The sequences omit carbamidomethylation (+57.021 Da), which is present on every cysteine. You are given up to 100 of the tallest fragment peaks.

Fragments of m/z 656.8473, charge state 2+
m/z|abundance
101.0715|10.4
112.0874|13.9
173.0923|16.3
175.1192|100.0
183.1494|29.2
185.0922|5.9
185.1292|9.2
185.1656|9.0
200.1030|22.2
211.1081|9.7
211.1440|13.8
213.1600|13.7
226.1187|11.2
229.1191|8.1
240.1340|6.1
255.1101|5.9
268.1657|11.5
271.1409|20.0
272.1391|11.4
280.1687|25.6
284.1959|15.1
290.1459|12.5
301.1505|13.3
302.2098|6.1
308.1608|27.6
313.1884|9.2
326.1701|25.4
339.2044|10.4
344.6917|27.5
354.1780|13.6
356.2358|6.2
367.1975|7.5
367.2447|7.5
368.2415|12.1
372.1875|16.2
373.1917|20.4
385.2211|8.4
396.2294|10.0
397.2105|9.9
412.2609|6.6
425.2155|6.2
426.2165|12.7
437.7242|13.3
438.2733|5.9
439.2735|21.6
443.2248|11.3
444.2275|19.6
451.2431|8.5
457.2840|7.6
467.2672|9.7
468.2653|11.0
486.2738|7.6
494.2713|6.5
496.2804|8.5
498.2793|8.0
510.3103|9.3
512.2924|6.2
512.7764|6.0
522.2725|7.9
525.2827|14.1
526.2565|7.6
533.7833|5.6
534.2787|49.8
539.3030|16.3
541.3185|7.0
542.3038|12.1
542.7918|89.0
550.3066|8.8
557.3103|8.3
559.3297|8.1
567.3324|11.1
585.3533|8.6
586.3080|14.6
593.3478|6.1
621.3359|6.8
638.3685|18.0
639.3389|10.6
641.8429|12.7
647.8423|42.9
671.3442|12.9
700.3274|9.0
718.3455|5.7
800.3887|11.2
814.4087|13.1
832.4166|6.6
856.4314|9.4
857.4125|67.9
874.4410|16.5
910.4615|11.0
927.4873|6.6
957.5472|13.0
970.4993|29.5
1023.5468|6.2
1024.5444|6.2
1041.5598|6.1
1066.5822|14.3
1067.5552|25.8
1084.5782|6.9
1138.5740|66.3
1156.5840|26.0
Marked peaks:
175.1192,y1
290.1459,y2
559.3297,y4
344.6917,y5(2+)
874.4410,y7
437.7242,y7(2+)
494.2713,y8(2+)
1084.5782,y9
542.7918,y9(2+)
586.3080,y10(2+)
229.1191,b2
326.1701,b3
496.2804,b5
1023.5468,b9
1138.5740,b10
272.1391,y2-H2O
541.3185,y4-H2O
542.3038,y4-NH3
671.3442,y5-NH3
800.3887,y6-NH3
856.4314,y7-H2O
857.4125,y7-NH3
970.4993,y8-NH3
1067.5552,y9-NH3
533.7833,y9-H2O(2+)
534.2787,y9-NH3(2+)
211.1081,b2-H2O
308.1608,b3-H2O
647.8423,parent-H2O(2+)
183.1494,int PL-CO
185.0922,int SP
211.1440,int PL
268.1657,int PLG
385.2211,int LRD
397.2105,int PLGE
639.3389,int PLGEEL
112.0874,Imm-R-NH3
1024.5444,b9 13C
Top hit: [Formyl]-LSPLGEELRDR
Estimated probability: 90%
Modified residues: formylation on the N-terminus | Calculated mass: 1311.6783 Da | Share of listed intensity explained: 55% | Backbone bonds with an ion: 9 of 10 | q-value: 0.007 | Source protein: Apolipoprotein A-I (APOA1, A0A452S0P0) | Location: 164-174

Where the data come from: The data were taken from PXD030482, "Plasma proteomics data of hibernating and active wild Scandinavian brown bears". Organism: Ursus arctos arctos. Experimental condition: material: blood plasma (EDTA); extract: 50K MWCO filter permeate. Protease used: trypsin. Fragmentation: HCD; instrument: Q Exactive HF.